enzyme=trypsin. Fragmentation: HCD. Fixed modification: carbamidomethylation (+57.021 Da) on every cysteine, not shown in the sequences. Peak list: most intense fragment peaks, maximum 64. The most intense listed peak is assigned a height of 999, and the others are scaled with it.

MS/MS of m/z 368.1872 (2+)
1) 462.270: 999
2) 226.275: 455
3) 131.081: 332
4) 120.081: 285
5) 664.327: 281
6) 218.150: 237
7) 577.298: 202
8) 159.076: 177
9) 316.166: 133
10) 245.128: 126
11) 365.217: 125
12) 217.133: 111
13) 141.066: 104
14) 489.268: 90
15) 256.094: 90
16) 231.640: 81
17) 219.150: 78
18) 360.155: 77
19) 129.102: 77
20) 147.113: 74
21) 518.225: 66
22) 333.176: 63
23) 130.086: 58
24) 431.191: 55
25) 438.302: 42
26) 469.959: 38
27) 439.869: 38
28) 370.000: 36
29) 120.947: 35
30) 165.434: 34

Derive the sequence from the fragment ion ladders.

The precursor m/z of 368.1872 at charge 2+ translates to a neutral mass of 734.360 Da.

y ions read from the C-terminal end; the starting point is water plus a proton (19.018):
y1 147.113: +128.095 = K
y2 218.150: +71.037 = A
y3 365.217: +147.067 = F
y4 462.270: +97.053 = P
y5 577.298: +115.028 = D
y6 664.327: +87.029 = S
From the last y ion up to MH+: 71.04 = A

The b ladder begins at 1.007 (a proton) and is read from the N-terminus:
b2 159.076: +158.069 = maybe A + S, or G + T; order not shown
b? 518.225: +359.149 = residues not identified by this step
Delta mass, final b ion to full peptide (MH+ minus water): 199.13 = maybe A + K; order not shown

Assigned peptide ASDPFAK, theoretical mass 734.360 Da.

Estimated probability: 0.99
Fragment matches:
mz,ion
147.113,y_1
218.150,y_2
365.217,y_3
462.270,y_4
231.640,y_4^2
577.298,y_5
664.327,y_6
159.076,b_2
518.225,b_5
129.102,y_1-H2O
130.086,y_1-NH3
141.066,b_2-H2O
256.094,b_3-H2O
131.081,a_2
217.133,int. PF-CO
245.128,int. PF
316.166,int. PFA
360.155,int. DPF
431.191,int. DPFA
120.081,F immonium